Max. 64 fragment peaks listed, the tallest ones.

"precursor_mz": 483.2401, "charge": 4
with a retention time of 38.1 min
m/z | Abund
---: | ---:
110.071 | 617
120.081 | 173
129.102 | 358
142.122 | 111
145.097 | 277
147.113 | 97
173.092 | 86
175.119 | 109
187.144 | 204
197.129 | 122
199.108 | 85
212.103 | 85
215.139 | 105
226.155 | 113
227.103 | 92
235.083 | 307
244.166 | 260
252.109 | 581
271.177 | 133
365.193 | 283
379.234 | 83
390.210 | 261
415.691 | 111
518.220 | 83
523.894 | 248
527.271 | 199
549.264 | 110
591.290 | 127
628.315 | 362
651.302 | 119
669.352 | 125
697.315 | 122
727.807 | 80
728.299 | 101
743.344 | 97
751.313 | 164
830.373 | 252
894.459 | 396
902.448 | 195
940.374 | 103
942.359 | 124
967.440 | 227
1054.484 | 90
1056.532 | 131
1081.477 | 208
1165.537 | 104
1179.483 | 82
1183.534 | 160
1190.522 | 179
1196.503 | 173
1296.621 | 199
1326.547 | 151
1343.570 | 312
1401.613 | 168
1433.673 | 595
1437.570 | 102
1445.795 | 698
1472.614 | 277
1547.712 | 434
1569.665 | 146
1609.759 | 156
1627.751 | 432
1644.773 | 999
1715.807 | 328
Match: LTAPNHIEC[+57.0215]PQC[+57.0215]HKPK
Assignment confidence: 0.99
Modified residues: carbamidomethylation on C9 and carbamidomethylation on C12 | Chemical formula: C82H132N26O24S2 | Calculated mass: 1928.9349 Da | Error: -1.9 ppm | Explained intensity: 46% | Residues the ladder does not order: L1-T2, P10-Q11, C12-K14
Peak annotations:
110.071 → imm H
129.102 → y1-18
147.113 → y1
187.144 → a2
197.129 → b2-18
215.139 → b2
226.155 → y2-18
244.166 → y2
365.193 → NHI internal
591.290 → PNHIE internal
651.302 → PQC[+57.0215]HK internal
669.352 → y5
751.313 → PNHIEC[+57.0215] internal
894.459 → y7
1054.484 → y8
1165.537 → y9-18
1183.534 → y9
1296.621 → y10
1433.673 → y11
1547.712 → y12
1627.751 → y13-17
1644.773 → y13
1715.807 → y14

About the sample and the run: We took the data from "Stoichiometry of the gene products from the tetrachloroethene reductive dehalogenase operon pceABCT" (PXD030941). Proteins were cut into peptides with trypsin. The mass spectrometer was Orbitrap Exploris 480.